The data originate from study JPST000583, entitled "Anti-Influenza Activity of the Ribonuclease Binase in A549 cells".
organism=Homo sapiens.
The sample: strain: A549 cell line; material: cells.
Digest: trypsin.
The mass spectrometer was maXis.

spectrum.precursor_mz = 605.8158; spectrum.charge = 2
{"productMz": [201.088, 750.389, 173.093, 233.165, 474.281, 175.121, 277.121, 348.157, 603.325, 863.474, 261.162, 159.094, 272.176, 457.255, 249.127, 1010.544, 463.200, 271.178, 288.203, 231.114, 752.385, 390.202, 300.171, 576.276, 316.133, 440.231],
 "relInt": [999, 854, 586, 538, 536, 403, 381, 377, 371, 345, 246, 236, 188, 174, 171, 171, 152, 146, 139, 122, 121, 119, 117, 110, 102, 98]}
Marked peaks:
y1: 175.121
y2: 288.203
y3: 474.281
y4: 603.325
y5: 750.389
y6: 863.474
y7: 1010.544
b2: 201.088
b3: 348.157
y2-NH3: 271.178
y3-NH3: 457.255
a2: 173.093
internal FI-CO: 233.165
internal FI: 261.162
internal WL-CO: 272.176
internal EF: 277.121
internal WL: 300.171
internal EFI: 390.202
internal FEW: 463.200
imm W: 159.094
Potential peptides:
* AEFIFEWLR [99%]
PTMs: none
Chemical formula: C60H83N13O14
Precursor mass error: -1.0 ppm
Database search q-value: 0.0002
Taxon: Homo sapiens
Measured neutral mass: 1209.617 Da
Order not shown by the fragments: A1-E2